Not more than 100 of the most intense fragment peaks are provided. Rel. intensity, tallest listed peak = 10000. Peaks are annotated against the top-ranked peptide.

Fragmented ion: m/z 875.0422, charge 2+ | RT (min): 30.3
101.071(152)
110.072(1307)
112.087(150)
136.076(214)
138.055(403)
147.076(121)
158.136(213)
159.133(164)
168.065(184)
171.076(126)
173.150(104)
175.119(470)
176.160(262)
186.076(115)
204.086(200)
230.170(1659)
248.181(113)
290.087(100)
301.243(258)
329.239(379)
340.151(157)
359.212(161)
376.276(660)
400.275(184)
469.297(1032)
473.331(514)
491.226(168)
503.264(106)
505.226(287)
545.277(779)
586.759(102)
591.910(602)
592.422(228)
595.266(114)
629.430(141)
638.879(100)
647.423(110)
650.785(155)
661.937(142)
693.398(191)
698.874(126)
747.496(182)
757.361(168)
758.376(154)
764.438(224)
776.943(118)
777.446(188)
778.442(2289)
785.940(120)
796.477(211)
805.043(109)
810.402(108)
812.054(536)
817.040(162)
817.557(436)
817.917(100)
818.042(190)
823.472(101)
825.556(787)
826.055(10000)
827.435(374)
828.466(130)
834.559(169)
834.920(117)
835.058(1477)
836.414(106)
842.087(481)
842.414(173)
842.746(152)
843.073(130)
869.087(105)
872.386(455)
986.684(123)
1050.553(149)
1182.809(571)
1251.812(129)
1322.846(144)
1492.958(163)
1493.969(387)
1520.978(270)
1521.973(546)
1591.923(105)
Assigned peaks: 112.09 (imm R-NH3) | 230.17 (intact tag) | 301.24 (a1) | 329.24 (b1) | 376.28 (y1) | 400.28 (b2) | 469.30 (b3-H3PO4) | 473.33 (y2) | 591.91 (y6++) | 629.43 (y3) | 638.88 (b7++) | 661.94 (y8-H3PO4++) | 826.06 (prec-H3PO4++) | 986.68 (y4) | 1182.81 (y6) | 1251.81 (y7-H3PO4) | 1322.85 (y8-H3PO4)
Candidate: (tmt)-VAS(ph)PVK(tmt)RPK(tmt) (99%)
Modified residues: a TMT 6/10/11-plex tag on the N-terminus, phosphorylation on S3, a TMT 6/10/11-plex tag on K6 and a TMT 6/10/11-plex tag on K9; Formula: C68[13C]12H141N17[15N]3O20P; Error: +0.9 ppm; Intensity explained: 47%; Bond coverage: 7 of 8; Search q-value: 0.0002; Source protein: DNA (cytosine-5)-methyltransferase 1 (Dnmt1, P13864); Protein's organism: Mus musculus; Residues the ladder does not order: P4-V5

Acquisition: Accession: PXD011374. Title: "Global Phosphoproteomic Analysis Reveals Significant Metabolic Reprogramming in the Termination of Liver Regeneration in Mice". Derived from Mus musculus. The sample: material: liver; extract: phosphopeptides (IMAC enrichment). The proteins underwent trypsin digestion. Recorded with HCD fragmentation (instrument: Q Exactive Plus).